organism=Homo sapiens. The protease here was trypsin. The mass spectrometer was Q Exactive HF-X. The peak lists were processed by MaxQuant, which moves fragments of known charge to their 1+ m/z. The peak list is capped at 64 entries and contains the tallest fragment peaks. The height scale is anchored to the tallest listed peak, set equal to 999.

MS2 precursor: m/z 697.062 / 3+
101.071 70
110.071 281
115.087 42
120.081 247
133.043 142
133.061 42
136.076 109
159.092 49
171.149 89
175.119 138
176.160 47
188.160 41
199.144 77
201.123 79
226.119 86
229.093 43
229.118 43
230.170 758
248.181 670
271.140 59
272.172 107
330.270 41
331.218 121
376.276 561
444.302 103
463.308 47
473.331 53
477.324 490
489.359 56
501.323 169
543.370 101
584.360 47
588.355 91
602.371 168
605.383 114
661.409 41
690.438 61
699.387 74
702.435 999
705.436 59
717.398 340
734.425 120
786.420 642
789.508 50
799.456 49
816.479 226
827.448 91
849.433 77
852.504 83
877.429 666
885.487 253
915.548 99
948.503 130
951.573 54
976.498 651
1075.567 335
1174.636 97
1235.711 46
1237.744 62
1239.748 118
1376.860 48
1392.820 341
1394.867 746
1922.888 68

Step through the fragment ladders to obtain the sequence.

From precursor m/z 697.062 and charge 3+, the neutral mass comes to 2088.164 Da.

Stepping through the y ions from the C-terminus, beginning from water plus a proton (19.018):
y1 376.276: +357.258 = K(+229.16)
y2 477.324: +101.048 = T
y3 605.383: +128.059 = Q
y4 702.435: +97.052 = P
y5 816.479: +114.044 = N
y6 915.548: +99.069 = V
Spacing between the final y ion and MH+: 1173.62 = an open gap

b series from the N-terminal end, starting value H+ (1.007):
b? 501.323: +500.316 = an open gap
b? 602.371: +101.048 = T
b? 717.398: +115.027 = D
b? 877.429: +160.031 = C(+57.02)
b? 976.498: +99.069 = V
b? 1075.567: +99.069 = V
b? 1174.636: +99.069 = V

Result: [500.316 Da]TDC[Carbamidomethyl]VVVVNPQTK[TMT6plex], incomplete where a mass is shown.

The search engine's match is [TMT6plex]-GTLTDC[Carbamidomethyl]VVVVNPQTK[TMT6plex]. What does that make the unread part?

Gap 500.316 -> [TMT6plex]-GTL (500.316)
Whole peptide: calculated 2088.165 Da, measured 2088.164.

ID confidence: 98%
Peaks accounted for: 101.071 (Imm-Q), 133.043 (Imm-C(cam)), 171.149 (int(VV-28)), 199.144 (int(VV)), 226.119 (int(PQ)), 230.170 (intact tag), 376.276 (y1), 473.331 (a3), 477.324 (y2), 501.323 (b3), 584.360 (b4-18), 588.355 (y3-17), 602.371 (b4), 605.383 (y3), 699.387 (b5-18), 702.435 (y4), 717.398 (b5), 786.420 (y12-17(2+)), 799.456 (y5-17), 816.479 (y5), 849.433 (a6), 877.429 (b6), 915.548 (y6), 948.503 (a7), 976.498 (b7), 1075.567 (b8), 1174.636 (b9)